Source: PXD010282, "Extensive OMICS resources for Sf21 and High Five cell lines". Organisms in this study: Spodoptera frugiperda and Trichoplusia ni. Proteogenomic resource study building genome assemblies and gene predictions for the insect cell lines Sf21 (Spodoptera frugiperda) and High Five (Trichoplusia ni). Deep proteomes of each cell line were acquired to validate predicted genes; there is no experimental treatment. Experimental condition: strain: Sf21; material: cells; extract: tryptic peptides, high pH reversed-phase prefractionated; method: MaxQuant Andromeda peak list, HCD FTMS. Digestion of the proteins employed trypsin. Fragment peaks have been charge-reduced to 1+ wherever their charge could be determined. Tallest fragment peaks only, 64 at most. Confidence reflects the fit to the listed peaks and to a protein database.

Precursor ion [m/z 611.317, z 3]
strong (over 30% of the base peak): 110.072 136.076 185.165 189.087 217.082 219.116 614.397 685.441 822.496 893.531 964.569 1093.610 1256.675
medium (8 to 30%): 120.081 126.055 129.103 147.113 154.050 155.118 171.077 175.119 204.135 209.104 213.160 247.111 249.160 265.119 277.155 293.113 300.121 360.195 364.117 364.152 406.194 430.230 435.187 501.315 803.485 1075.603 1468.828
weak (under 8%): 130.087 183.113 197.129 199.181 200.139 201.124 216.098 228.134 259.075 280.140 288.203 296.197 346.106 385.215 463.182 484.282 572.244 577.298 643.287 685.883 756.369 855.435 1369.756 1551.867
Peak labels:
y1 175.12
y2 288.20
y4 501.32
y5 614.40
y6 685.44
y7 822.50
y8 893.53
y9 964.57
y10 1093.61
y11 1256.68
y12 1369.76
y13 1468.83
b2 217.08
b3 364.12
b4 463.18
y10-18 1075.60
y14-64 1551.87
b3-64 300.12
b3-18 346.11
a2 189.09
a4 435.19
int(VI-28) 185.17
int(NL-28) 200.14
int(AH) 209.10
int(VI) 213.16
int(M(ox)V-28) 219.12
int(NL) 228.13
int(M(ox)V) 247.11
int(IY-28) 249.16
int(YE-28) 265.12
int(IY) 277.16
int(AAH) 280.14
int(YE) 293.11
int(M(ox)VI) 360.20
int(YEA) 364.15
imm(H) 110.07
imm(Y) 136.08
Top candidate: SEM(ox)VIYEAAHAIVNLR [confident, 99%]
Monoisotopic mass: 1830.9298 Da; Cleavages seen: 13 of 15; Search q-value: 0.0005; Observed mass: 1830.929 Da